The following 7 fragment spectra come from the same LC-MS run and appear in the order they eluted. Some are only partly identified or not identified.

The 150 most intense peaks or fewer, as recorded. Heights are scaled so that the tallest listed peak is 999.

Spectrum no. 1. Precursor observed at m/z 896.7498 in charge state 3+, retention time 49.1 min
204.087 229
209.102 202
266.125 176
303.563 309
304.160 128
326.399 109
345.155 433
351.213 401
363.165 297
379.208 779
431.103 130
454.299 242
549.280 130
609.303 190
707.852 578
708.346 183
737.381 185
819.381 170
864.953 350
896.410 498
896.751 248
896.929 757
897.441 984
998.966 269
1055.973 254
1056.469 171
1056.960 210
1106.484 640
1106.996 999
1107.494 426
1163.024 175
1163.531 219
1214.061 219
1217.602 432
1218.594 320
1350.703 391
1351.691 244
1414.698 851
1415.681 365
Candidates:
#1 GGFTITDEYDDKQPLTSKEEEER picked at isotope +1 | 0.90
Molecular formula: C114H175N29O46 | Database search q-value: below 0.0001 | Neutral mass: 2687.228 Da (M+1 peak)
Peak assignments:
y2 304.160
y6 819.381
y10 1217.602
y10²⁺ 609.303
y12²⁺ 737.381
y17²⁺ 1055.973
y18²⁺ 1106.484
y19²⁺ 1163.024
b4 363.165
b18²⁺ 998.966
b4-H2O 345.155
p³⁺ 896.410
p³⁺ iso1 896.751
y17²⁺ iso1 1056.469
y19²⁺ iso1 1163.531
y10 iso1 1218.594

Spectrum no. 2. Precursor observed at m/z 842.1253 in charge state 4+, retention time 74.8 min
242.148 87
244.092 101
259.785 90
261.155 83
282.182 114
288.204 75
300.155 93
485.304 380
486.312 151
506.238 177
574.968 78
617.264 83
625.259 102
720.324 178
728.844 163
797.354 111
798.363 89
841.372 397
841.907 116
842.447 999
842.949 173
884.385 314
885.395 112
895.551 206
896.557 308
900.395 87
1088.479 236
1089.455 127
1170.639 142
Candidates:
#1 SEFDQIDTSNPNC(pam)VVIADAGEGFSYQNMNK picked at isotope +1 | 0.55
Neutral mass: 3364.472 Da (M+1 peak)
Peak assignments:
y2 261.155
y4 506.238
y6 797.354
y7 884.385
y9 1088.479
b6 720.324
y5-NH3 617.264
internal DAG 244.092
internal IAD 300.155
y6 iso1 798.363
y7 iso1 885.395

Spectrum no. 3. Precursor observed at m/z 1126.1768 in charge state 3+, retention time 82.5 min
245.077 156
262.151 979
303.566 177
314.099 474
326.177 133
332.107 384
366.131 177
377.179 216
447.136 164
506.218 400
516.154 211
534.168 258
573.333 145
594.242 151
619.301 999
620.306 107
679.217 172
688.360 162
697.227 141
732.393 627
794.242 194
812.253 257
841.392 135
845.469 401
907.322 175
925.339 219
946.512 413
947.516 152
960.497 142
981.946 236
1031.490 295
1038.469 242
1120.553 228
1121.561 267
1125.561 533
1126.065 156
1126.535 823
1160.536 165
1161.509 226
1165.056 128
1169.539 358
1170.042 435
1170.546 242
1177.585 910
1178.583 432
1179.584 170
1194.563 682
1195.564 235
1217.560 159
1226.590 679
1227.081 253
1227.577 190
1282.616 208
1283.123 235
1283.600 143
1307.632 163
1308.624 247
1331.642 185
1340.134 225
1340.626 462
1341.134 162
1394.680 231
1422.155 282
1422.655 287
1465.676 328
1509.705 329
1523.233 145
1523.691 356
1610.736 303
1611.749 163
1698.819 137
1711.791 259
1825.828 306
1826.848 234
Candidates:
#1 DSEDSYDIIFDLHNTTSNMGC(pam)TLILEDSR picked at isotope +1 | 0.99
Molecular formula: C141H219N37O55S2 | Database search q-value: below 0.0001 | Neutral mass: 3375.509 Da (M+1 peak)
Peak assignments:
y2 262.151
y3 377.179
y4 506.218
y5 619.301
y6 732.393
y7 845.469
y8 946.512
y9 1120.553
y10 1177.585
y11 1308.624
y13 1509.705
y14 1610.736
y15 1711.791
y16 1825.828
y17²⁺ 981.946
y20²⁺ 1169.539
y22²⁺ 1282.616
y23²⁺ 1340.134
b3 332.107
b4 447.136
b5 534.168
b6 697.227
b7 812.253
b8 925.339
y20-H2O²⁺ 1160.536
y21-NH3²⁺ 1217.560
y23-NH3²⁺ 1331.642
b3-H2O 314.099
b5-H2O 516.154
b6-H2O 679.217
b7-H2O 794.242
b8-H2O 907.322
internal ED 245.077
internal DSY 366.131
y5 iso1 620.306
y8 iso1 947.516
y9 iso1 1121.561
y20²⁺ iso1 1170.042
y20²⁺ iso2 1170.546
y10 iso1 1178.583
y10 iso2 1179.584
y22²⁺ iso1 1283.123
y23²⁺ iso1 1340.626
y23²⁺ iso2 1341.134
y14 iso1 1611.749

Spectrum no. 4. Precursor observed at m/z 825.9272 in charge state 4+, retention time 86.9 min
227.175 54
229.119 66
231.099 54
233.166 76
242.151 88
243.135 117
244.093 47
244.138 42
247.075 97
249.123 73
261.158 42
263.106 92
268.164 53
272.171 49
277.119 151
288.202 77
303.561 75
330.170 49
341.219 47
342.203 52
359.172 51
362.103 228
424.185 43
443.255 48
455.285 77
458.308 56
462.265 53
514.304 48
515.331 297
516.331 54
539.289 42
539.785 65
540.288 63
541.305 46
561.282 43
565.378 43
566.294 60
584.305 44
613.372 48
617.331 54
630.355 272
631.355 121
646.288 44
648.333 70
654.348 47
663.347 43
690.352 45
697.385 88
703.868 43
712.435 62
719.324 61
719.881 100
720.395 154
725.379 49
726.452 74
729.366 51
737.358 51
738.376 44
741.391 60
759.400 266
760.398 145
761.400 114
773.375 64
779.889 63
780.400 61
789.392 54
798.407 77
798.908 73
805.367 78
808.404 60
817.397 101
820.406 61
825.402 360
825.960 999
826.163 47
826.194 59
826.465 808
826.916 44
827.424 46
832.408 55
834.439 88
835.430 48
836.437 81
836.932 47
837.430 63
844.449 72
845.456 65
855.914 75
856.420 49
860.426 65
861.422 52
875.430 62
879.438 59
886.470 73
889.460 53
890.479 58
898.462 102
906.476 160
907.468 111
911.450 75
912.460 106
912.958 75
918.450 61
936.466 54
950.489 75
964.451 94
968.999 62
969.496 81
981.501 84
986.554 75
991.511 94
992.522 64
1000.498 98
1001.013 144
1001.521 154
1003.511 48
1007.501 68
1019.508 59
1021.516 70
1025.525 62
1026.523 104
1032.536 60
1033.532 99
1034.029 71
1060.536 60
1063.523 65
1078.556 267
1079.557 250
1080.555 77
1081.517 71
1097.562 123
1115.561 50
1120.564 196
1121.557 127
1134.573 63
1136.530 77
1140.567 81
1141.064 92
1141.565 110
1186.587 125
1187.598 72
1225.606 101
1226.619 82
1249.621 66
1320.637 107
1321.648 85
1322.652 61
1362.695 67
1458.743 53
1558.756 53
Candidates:
#1 IPSNATLFFEIELLDFKGEDLFEDGGIIR picked at isotope +2 | 0.99
Molecular formula: C153H232N34O47 | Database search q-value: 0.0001 | Neutral mass: 3299.680 Da (M+2 peak)
Peak assignments:
y2 288.202
y4 458.308
y5 515.331
y6 630.355
y7 759.400
y8 906.476
y10 1134.573
y12 1320.637
y14²⁺ 798.407
y15²⁺ 855.914
y16²⁺ 912.460
y17²⁺ 968.999
y18²⁺ 1033.532
b6 584.305
b7 697.385
b8 844.449
b9 991.511
b10 1120.564
b12 1362.695
b20²⁺ 1140.567
y7-H2O 741.391
y14-H2O²⁺ 789.392
b6-H2O 566.294
b13-NH3 1458.743
b17-NH3²⁺ 981.501
internal GGII 341.219
internal LLD 342.203
internal FFE 424.185
y5 iso1 516.331
y6 iso1 631.355
y7 iso1 760.398
y7 iso2 761.400
y14²⁺ iso1 798.908
b8 iso1 845.456
y15²⁺ iso1 856.420
y16²⁺ iso1 912.958
y17²⁺ iso1 969.496
b9 iso1 992.522
y18²⁺ iso1 1034.029
b20²⁺ iso1 1141.064
b20²⁺ iso2 1141.565
y12 iso1 1321.648
y12 iso2 1322.652

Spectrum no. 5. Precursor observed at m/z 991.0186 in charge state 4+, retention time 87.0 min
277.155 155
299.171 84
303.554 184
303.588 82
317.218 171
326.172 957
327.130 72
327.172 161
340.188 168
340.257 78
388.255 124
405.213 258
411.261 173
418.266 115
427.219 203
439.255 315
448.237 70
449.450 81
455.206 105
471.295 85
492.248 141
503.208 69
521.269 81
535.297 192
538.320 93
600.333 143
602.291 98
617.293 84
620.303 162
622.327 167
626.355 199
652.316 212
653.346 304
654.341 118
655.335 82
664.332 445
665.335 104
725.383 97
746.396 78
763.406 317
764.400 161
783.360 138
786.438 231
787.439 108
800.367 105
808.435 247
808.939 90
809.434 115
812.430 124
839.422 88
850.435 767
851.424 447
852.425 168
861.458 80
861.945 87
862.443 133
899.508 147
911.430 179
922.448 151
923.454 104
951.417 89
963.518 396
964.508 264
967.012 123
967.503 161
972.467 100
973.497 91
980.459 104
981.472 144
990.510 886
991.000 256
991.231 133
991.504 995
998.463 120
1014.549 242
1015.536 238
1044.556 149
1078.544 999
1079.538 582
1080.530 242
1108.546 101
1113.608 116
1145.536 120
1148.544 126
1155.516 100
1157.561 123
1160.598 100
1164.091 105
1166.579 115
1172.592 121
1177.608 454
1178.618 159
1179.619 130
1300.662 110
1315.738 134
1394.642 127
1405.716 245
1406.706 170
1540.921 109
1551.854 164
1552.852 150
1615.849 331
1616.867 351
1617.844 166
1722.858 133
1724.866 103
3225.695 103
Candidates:
#1 YIQSQYGASVSAKPELPLFYTPIDLVDISVEM(ox)AGLK picked at isotope +2 | 0.99
Molecular formula: C182H284N40O56S | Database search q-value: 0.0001 | Neutral mass: 3960.045 Da (M+2 peak)
Peak assignments:
y3 317.218
y4 388.255
y5 535.297
y6 664.332
y7 763.406
y8 850.435
y9 963.518
y10 1078.544
y11 1177.608
y13 1405.716
y15 1615.849
y15²⁺ 808.435
b2 277.155
b3 405.213
b4 492.248
b5 620.303
b6 783.360
b8 911.430
b9 998.463
b16 1722.858
b16²⁺ 861.945
b18²⁺ 967.012
b21²⁺ 1172.592
y5-CH4SO 471.295
y6-CH4SO 600.333
y8-CH4SO 786.438
y10-CH4SO 1014.549
y11-CH4SO 1113.608
y11-NH3 1160.598
y15-CH4SO 1551.854
b5-H2O 602.291
b9-H2O 980.459
b21-NH3²⁺ 1164.091
p⁴⁺ 990.510
internal PID 326.172
internal PEL 340.188
internal TPID 427.219
internal PIDL 439.255
internal PIDLV 538.320
internal PLFYT 622.327
internal PIDLVD 653.346
internal PID iso1 327.172
y6 iso1 665.335
y8-CH4SO iso1 787.439
y15²⁺ iso1 808.939
y15²⁺ iso2 809.434
b16²⁺ iso1 862.443
y10 iso1 1079.538
y11 iso1 1178.618
y11 iso2 1179.619
y15-CH4SO iso1 1552.852
y15 iso1 1616.867

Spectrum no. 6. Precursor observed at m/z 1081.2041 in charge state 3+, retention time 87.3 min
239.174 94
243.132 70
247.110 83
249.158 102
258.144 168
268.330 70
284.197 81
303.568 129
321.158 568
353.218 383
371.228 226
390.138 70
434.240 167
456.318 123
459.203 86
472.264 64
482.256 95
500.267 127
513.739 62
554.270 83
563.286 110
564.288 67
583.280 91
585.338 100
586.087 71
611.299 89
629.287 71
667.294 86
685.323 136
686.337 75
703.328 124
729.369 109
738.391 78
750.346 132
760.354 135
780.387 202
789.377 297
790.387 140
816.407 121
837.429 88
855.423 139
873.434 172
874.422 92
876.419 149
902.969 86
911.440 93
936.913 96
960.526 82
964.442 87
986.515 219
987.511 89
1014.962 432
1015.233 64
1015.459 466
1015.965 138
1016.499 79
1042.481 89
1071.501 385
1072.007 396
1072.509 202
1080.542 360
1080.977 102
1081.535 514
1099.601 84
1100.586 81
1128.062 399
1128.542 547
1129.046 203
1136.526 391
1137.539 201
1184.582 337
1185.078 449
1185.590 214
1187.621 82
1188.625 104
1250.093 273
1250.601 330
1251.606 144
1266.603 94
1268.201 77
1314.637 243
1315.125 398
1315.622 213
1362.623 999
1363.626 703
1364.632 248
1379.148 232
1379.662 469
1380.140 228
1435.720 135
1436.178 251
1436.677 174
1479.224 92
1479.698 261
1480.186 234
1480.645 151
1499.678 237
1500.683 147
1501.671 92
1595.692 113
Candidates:
#1 LGISLEEMLLITEDALHPEPYSPEEIC(pam)K picked at isotope +1 | 0.99
Molecular formula: C144H230N32O48S2 | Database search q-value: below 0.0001 | Neutral mass: 3240.590 Da (M+1 peak)
Peak assignments:
y2 321.158
y3 434.240
y4 563.286
y6 789.377
y7 876.419
y9 1136.526
y11 1362.623
y12 1499.678
y12²⁺ 750.346
y16²⁺ 964.442
y17²⁺ 1014.962
y18²⁺ 1071.501
y19²⁺ 1128.062
y20²⁺ 1184.582
y21²⁺ 1250.093
y22²⁺ 1314.637
y23²⁺ 1379.148
y24²⁺ 1435.720
y25²⁺ 1479.224
b3 284.197
b4 371.228
b8 873.434
b9 986.515
b10 1099.601
b4-H2O 353.218
b8-H2O 855.423
internal LE 243.132
internal GIS 258.144
y4 iso1 564.288
y6 iso1 790.387
b9 iso1 987.511
y17²⁺ iso1 1015.459
y17²⁺ iso2 1015.965
y18²⁺ iso1 1072.007
y18²⁺ iso2 1072.509
y9 iso1 1137.539
y20²⁺ iso1 1185.078
y20²⁺ iso2 1185.590
y21²⁺ iso1 1250.601
y11 iso1 1363.626
y11 iso2 1364.632
y12 iso1 1500.683

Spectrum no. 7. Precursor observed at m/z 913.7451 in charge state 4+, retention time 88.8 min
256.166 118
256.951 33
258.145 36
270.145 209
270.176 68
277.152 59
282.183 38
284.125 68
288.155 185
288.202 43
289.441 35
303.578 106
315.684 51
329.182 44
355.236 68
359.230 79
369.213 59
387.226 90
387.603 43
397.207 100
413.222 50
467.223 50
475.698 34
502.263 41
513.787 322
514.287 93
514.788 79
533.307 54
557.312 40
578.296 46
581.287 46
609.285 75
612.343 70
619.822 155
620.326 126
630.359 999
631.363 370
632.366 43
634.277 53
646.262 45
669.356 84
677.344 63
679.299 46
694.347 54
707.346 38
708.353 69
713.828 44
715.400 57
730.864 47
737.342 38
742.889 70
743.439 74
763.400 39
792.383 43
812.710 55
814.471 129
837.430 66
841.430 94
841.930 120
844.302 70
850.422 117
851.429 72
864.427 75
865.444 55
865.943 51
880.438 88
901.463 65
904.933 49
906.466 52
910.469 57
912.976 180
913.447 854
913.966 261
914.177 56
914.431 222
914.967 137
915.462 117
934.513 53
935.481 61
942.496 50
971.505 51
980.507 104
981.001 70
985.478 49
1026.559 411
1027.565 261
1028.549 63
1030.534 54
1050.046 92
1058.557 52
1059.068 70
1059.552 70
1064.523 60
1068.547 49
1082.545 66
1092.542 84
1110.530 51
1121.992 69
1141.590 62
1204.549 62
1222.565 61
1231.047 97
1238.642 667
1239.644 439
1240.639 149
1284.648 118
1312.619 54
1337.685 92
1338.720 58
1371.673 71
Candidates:
#1 SSLVSQIFVHGESLQSFLVGVVVPDPDALPPFAAK picked at isotope +1 | 0.99
Molecular formula: C170H264N40O49 | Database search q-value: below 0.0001 | Neutral mass: 3650.951 Da (M+1 peak)
Peak assignments:
y5 533.307
y6 630.359
y6²⁺ 315.684
y7 743.439
y8 814.471
y10 1026.559
y10²⁺ 513.787
y11 1141.590
y12 1238.642
y12²⁺ 619.822
y13 1337.685
y13²⁺ 669.356
b3 288.155
b4 387.226
b7 715.400
b12 1284.648
b13 1371.673
b14²⁺ 742.889
b16²⁺ 850.422
b18²⁺ 980.507
b20²⁺ 1058.557
b3-H2O 270.145
b4-H2O 369.213
b13-H2O²⁺ 677.344
b16-H2O²⁺ 841.430
b16-NH3²⁺ 841.930
b18-H2O²⁺ 971.505
b20-NH3²⁺ 1050.046
a4 359.230
internal VGV 256.166
internal ALP 282.183
internal PDA 284.125
internal SQI 329.182
internal VGVV 355.236
internal PDAL 397.207
internal PDPDAL 609.285
y10²⁺ iso1 514.287
y10²⁺ iso2 514.788
y12²⁺ iso1 620.326
y6 iso1 631.363
y6 iso2 632.366
b18²⁺ iso1 981.001
y10 iso1 1027.565
y12 iso1 1239.644
y12 iso2 1240.639

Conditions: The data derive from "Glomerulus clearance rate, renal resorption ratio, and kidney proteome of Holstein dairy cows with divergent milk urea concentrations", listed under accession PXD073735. Origin (species): Bos taurus. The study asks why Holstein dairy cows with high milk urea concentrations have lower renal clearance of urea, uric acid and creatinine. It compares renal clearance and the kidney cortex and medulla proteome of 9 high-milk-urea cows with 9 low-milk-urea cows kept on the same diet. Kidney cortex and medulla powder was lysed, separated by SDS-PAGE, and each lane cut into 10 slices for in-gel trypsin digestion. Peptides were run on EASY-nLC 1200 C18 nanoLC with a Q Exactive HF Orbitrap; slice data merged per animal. Sample details: strain: German Holstein; material: kidney cortex and medulla; medium: total mixed ration, 15% crude protein. Enzymatic digestion was performed using trypsin. Instrument of acquisition: Q Exactive HF.